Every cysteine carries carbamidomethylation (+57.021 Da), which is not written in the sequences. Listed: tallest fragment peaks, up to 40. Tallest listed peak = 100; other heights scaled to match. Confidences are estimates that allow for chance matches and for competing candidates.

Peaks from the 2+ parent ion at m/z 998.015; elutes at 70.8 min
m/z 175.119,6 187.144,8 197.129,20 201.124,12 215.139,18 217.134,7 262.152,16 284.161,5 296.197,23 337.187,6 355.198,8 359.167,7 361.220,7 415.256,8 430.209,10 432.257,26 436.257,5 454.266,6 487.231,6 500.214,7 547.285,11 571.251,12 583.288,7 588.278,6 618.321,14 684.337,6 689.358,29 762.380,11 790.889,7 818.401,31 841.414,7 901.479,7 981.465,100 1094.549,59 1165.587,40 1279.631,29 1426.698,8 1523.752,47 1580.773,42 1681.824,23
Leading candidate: ITVTGPFNAIYEAADAVSR 99%
Modifications: none
Chemical formula: C89H139N23O29
Calculated monoisotopic mass: 1994.0109 Da
Bonds covered: 17 of 18
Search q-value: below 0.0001
Residues the ladder does not order: I1-T2
Fragment ions: y9 (981.465) | y10 (1094.549) | y14 (1523.752) | y15 (1580.773) | y11 (1165.587) | y8 (818.401) | y7 (689.358) | y12 (1279.631) | y4 (432.257) | b3-H2O (296.197) | y16 (1681.824) | b2-H2O (197.129) | b2 (215.139) | y2 (262.152) | y6 (618.321) | internal-TV (201.124) | y5 (547.285) | y14++ (762.380) | internal-PFNA (430.209) | b4 (415.256) | internal-VTGP (355.198) | a2 (187.144) | y13 (1426.698) | internal-PFN (359.167) | y15++ (790.889) | b9 (901.479) | y16++ (841.414) | y3 (361.220) | y1 (175.119) | b5-H2O (454.266)

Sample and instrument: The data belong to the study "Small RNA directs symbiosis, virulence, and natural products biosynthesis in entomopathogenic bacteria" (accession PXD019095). Sample organism: Photorhabdus laumondii. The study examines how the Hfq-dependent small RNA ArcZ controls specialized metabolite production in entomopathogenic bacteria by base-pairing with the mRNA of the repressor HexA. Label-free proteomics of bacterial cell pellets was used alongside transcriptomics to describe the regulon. Digestion was done with trypsin. Instrument = Q Exactive.